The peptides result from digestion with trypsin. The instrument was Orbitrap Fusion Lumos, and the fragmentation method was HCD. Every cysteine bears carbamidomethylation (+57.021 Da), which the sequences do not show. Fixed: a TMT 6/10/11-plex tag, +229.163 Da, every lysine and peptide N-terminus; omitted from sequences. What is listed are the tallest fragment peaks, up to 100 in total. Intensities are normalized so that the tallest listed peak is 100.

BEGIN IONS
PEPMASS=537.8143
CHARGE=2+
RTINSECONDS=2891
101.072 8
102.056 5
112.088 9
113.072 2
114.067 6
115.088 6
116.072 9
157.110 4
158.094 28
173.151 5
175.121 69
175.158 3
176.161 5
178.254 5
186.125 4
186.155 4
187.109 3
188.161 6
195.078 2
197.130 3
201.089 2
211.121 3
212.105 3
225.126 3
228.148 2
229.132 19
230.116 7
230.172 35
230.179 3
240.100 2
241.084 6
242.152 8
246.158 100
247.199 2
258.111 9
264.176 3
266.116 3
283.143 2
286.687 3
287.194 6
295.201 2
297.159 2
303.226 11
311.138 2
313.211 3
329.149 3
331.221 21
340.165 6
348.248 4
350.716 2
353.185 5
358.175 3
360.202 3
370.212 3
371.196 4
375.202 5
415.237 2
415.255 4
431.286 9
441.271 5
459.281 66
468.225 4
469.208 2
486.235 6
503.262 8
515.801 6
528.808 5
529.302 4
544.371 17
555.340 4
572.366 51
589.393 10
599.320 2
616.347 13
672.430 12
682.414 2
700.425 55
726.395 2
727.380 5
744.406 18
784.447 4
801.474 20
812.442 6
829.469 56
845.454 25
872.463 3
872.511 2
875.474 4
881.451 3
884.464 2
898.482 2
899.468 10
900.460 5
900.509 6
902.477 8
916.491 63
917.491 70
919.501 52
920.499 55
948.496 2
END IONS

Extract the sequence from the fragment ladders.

Precursor neutral mass is 1073.614 Da (m/z 537.8143, charge state 2+).

From a start of water plus a proton (19.018), the y ions read from the C-terminal end:
y1 175.121: +156.103 = R
y2 246.158: +71.037 = A
y3 375.202: +129.044 = E
y4 503.262: +128.060 = Q
y5 616.347: +113.085 = L/I
y6 744.406: +128.059 = Q
Mass difference, last y ion to MH+: 330.22 = T with the terminal +229.16

b series, read from the N-terminus, starting from a proton (1.007):
b1 331.221: +330.214 = T with the terminal +229.16
b2 459.281: +128.060 = Q
b3 572.366: +113.085 = L/I
b4 700.425: +128.059 = Q
b5 829.469: +129.044 = E
b6 900.509: +71.040 = A
What is left from the last b ion to MH+ less water: 156.10 = R

The spectrum matches TQLQEAR, whose calculated mass is 1073.603 Da. Caveat: nothing in these steps tells L from I.

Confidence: firm
Identified fragments: y1 = 175.121 | y2 = 246.158 | y3 = 375.202 | y4 = 503.262 | y5 = 616.347 | y6 = 744.406 | b1 = 331.221 | b2 = 459.281 | b3 = 572.366 | b4 = 700.425 | b5 = 829.469 | b6 = 900.509 | y1-H2O = 157.110 | y1-NH3 = 158.094 | y2-H2O = 228.148 | y2-NH3 = 229.132 | y3-NH3 = 358.175 | y4-NH3 = 486.235 | y5-NH3 = 599.320 | y6-H2O = 726.395 | y6-NH3 = 727.380 | b2-H2O = 441.271 | b3-NH3 = 555.340 | b4-H2O = 682.414 | b5-NH3 = 812.442 | a1 = 303.226 | a2 = 431.286 | a3 = 544.371 | a4 = 672.430 | a5 = 801.474 | a6 = 872.511 | precursor-H2O++ = 528.808 | precursor-NH3++ = 529.302 | int EA = 201.089 | int QE-CO = 230.116 | int QE-H2O = 240.100 | int QL = 242.152 | int QE = 258.111 | int QEA-H2O = 311.138 | int QEA = 329.149 | int LQE-H2O = 353.185 | int QLQ = 370.212 | int LQE = 371.196 | Q immonium = 101.072 | E immonium = 102.056 | R-NH3 immonium = 112.088 | cleaved tag = 230.172